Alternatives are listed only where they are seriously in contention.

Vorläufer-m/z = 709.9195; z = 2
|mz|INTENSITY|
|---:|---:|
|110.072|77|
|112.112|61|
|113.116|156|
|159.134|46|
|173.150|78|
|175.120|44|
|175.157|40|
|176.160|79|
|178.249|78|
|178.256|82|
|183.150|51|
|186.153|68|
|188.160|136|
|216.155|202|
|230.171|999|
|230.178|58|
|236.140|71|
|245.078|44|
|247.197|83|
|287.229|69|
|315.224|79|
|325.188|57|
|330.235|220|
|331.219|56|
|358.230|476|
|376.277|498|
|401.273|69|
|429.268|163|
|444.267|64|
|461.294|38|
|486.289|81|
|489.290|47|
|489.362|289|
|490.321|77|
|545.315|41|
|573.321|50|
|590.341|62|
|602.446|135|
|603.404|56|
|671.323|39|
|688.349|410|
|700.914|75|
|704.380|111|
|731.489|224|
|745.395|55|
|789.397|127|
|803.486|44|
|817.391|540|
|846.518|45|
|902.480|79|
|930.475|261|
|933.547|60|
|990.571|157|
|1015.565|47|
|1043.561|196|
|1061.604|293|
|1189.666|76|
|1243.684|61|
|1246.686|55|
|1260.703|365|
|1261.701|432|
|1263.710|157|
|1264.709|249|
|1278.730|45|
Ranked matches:
1) [TMT6plex]-QAGSDEILK[TMT6plex] - 99%
Modified residues: a TMT 6/10/11-plex tag on the N-terminus and a TMT 6/10/11-plex tag on K9
Formula: C56[13C]8H109N13[15N]2O20
Calculated monoisotopic mass: 1417.8182 Da
Bond coverage: 8 of 8
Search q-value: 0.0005
Protein's organism: Desulfitobacterium hafniense
Order not shown by the fragments: none
Identified fragments: 376.28 y1, 489.36 y2, 602.45 y3, 731.49 y4, 846.52 y5, 933.55 y6, 990.57 y7, 1061.60 y8, 358.23 b1, 429.27 b2, 486.29 b3, 573.32 b4, 688.35 b5, 817.39 b6, 930.48 b7, 1043.56 b8, 671.32 b5-NH3, 330.24 a1, 401.27 a2, 789.40 a6, 902.48 a7, 1015.57 a8, 700.91 precursor-H2O^2+, 245.08 internal DE, 230.17 whole tag

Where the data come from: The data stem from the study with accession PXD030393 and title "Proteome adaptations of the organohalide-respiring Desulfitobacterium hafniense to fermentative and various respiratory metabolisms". Derived from Desulfitobacterium hafniense DCB-2. The sample: strain: DCB-2; material: cells; extract: OFF-Gel peptide fraction; fraction: 02. The peptides come from proteins digested with trypsin. Mass spectrometer Orbitrap Fusion Lumos, fragmentation HCD.